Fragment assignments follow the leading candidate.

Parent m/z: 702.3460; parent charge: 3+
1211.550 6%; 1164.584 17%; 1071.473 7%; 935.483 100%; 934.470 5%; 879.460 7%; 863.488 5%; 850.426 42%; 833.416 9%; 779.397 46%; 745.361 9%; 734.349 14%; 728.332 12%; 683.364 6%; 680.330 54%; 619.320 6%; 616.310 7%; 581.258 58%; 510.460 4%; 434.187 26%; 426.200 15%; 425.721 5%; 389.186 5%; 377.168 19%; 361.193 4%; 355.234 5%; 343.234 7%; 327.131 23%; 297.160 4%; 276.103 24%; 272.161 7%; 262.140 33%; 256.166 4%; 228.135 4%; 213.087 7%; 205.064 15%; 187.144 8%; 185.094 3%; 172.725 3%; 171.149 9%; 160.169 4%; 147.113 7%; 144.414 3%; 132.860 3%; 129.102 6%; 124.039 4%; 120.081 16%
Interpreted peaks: 120.081 (imm. F); 129.102 (y1-H2O); 147.113 (y1); 185.094 (internal PD-CO); 205.064 (b2); 213.087 (internal PD); 228.135 (internal LN); 256.166 (internal VGV); 262.140 (y2); 276.103 (b3); 327.131 (internal PDN); 355.234 (internal VGVV); 361.193 (a4); 377.168 (y3); 389.186 (b4); 426.200 (internal PDNV); 434.187 (y4); 581.258 (y5); 616.310 (b6); 680.330 (y6); 728.332 (b7-NH3); 745.361 (b7); 779.397 (y7); 850.426 (y16-NH3^2); 935.483 (y9); 1071.473 (b10)
Likeliest peptide: GM[Oxidation]ALNLEPDNVGVVVFGN[Deamidated]DK 99%
Mods: oxidation on M2 and deamidation on N18 | Elemental formula: C91H145N23O32S | Precursor error: +0.7 ppm | Explained intensity: 80% | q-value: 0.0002 | Neutral mass: 2104.016 Da

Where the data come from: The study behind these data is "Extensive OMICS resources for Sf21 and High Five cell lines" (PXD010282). The study covers Spodoptera frugiperda and Trichoplusia ni. Conditions of this sample: strain: High Five; material: cells; extract: tryptic peptides, high pH reversed-phase prefractionated; method: MaxQuant Andromeda peak list, HCD FTMS. Digest: trypsin. Fragments with a clear isotope pattern were recalculated as singly charged ions.